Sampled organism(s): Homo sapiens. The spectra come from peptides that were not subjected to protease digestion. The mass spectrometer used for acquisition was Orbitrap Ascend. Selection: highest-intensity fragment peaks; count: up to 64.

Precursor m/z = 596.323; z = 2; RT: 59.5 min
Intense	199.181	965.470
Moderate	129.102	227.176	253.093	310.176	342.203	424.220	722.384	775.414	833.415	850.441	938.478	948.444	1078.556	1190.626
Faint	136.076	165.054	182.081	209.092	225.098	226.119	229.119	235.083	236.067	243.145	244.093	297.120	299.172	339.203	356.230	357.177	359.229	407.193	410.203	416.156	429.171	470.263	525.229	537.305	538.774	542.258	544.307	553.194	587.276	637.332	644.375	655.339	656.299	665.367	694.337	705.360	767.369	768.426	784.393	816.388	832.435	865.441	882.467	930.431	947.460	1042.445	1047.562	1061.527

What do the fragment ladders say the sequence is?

Since the precursor at m/z 596.323 has charge 2+, its neutral mass is 1190.631 Da.

For the y series, read from the C-terminus and start from water plus a proton (19.018):
y1 182.081: +163.063 = Y
y2 310.176: +128.095 = K
y3 424.220: +114.044 = N
y4 537.305: +113.085 = L/I
y5 665.367: +128.062 = Q
y6 722.384: +57.017 = G
y7 850.441: +128.057 = Q
y8 965.470: +115.029 = D
y9 1078.556: +113.086 = L/I
Difference between MH+ and the last y ion: 113.08 = L/I

b ladder, read from the N-terminal end, beginning with a proton (1.007):
b2 227.176: +226.169 = a gap consistent with L/I + L/I
b3 342.203: +115.027 = D
b4 470.263: +128.060 = Q
b6 655.339: +185.076 = tentatively A + N, or G + Q, order unknown
b7 768.426: +113.087 = L/I
b8 882.467: +114.041 = N
Remaining mass between the last b ion and MH+ - H2O: 291.16 = tentatively K + Y, order unknown

The spectrum matches LLDQGQLNKY, whose calculated mass is 1190.630 Da. The mass differences alone cannot distinguish L from I.

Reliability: near certain, 99%
Labelled peaks:
965.47  y8
199.18  a2
1078.56  y9
722.38  y6
948.44  y8-NH3
227.18  b2
850.44  y7
424.22  y3
310.18  y2
833.42  y7-NH3
342.20  b3
537.31  y4
244.09  DQ internal
136.08  imm Y
243.15  NK internal
182.08  y1
429.17  DQGQ internal
705.36  y6-NH3
655.34  b6
947.46  y8-H2O
882.47  b8
1061.53  y9-NH3
768.43  b7
357.18  LDQ internal
470.26  b4
407.19  y3-NH3
665.37  y5
356.23  LNK internal
229.12  LD internal
637.33  b6-H2O
299.17  GQL internal
865.44  b8-NH3
Looks chimeric with: DHYMLRENL, charge 2, m/z 595.79; its peaks: b2 253.09, b3 416.16, y5 644.38, y6 775.41, b6 816.39, y7 938.48